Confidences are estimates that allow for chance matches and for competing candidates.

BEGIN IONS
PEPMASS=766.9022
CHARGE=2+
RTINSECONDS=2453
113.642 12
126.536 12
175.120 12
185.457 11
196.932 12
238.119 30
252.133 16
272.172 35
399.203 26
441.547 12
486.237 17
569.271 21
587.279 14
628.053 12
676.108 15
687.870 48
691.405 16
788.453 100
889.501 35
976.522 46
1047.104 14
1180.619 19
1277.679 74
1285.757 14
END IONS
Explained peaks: 175.120 -> y1 +R, 272.172 -> y2 +P, 691.405 -> y6, 788.453 -> y7 +P, 889.501 -> y8 +T, 976.522 -> y9 +S, 1180.619 -> y11 +GF, 1277.679 -> y12 +P, 687.870 -> y13 2+ +P, 238.119 -> b3-H2O, 252.133 -> internal-PPG, 399.203 -> internal-PPGF, 486.237 -> internal-PPGFS
Proposed peptide: ASPPGFSTPPGKHPR - 99%
Elemental formula: C69H105N21O19; Intensity explained: 76%; Protein: Uncharacterized protein (LtaPh_3549900, A0A640KU21); Protein positions: 36-50; Protein's organism: Leishmania tarentolae

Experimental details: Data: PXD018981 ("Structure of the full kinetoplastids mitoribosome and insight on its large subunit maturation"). The study covers Leishmania tarentolae and Trypanosoma cruzi cruzi. Peptides were produced with trypsin as the protease. Spectra were acquired by HCD fragmentation; the instrument was Q Exactive.